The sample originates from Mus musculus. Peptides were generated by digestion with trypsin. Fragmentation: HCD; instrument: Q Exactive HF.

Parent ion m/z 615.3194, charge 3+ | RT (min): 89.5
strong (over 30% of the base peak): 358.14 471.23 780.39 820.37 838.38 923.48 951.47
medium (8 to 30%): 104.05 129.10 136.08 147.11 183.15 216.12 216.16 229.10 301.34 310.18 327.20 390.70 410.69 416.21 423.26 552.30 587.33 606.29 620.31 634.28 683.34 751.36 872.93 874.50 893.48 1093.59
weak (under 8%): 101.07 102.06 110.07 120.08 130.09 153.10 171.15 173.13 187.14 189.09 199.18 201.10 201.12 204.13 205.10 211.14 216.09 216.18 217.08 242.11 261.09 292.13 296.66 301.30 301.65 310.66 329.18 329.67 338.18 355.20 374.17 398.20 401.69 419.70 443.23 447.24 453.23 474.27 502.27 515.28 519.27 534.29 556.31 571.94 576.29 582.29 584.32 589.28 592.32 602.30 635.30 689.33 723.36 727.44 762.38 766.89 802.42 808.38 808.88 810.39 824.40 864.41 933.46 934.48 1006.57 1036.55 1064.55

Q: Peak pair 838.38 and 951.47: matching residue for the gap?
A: The residue mass of leucine or isoleucine (L/I) is 113.08, which matches the gap of 113.09.

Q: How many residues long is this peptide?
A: It has 15 residues.

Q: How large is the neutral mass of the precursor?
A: From (m/z − 1.00728) × 3 we get 1842.936 Da.

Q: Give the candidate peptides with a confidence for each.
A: ARYQTMSILPMELYK
Confidence in the match: firm, 99%
Could also be: none in contention

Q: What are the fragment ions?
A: 101.07 [imm(Q)]; 102.06 [imm(E)]; 104.05 [imm(M)]; 129.10 [y1-18]; 130.09 [y1-17]; 136.08 [imm(Y)]; 147.11 [y1]; 173.13 [internal-SI-28]; 183.15 [internal-LP-28]; 201.10 [internal-PM-28]; 201.12 [internal-SI]; 211.14 [internal-LP]; 229.10 [internal-PM]; 261.09 [internal-ME]; 292.13 [internal-YQ]; 301.65 [b5-18^2]; 310.18 [y2]; 310.66 [b5^2]; 358.14 [internal-PME]; 374.17 [internal-MEL]; 390.70 [y6^2]; 410.69 [b7-18^2]; 419.70 [b7^2]; 423.26 [y3]; 447.24 [y7^2]; 471.23 [internal-LPME]; 519.27 [b4]; 534.29 [y4-18]; 552.30 [y4]; 592.32 [a5]; 602.30 [b5-18]; 620.31 [b5]; 634.28 [internal-PMELY]; 683.34 [y5]; 723.36 [a6]; 751.36 [b6]; 762.38 [y6-18]; 780.39 [y6]; 810.39 [a7]; 820.37 [b7-18]; 838.38 [b7]; 893.48 [y7]; 923.48 [a8]; 933.46 [b8-18]; 951.47 [b8]; 1006.57 [y8]; 1036.55 [a9]; 1064.55 [b9]; 1093.59 [y9]

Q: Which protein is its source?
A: Ras/Rap GTPase-activating protein SynGAP (Syngap1, F6SEU4), residues 404 to 418.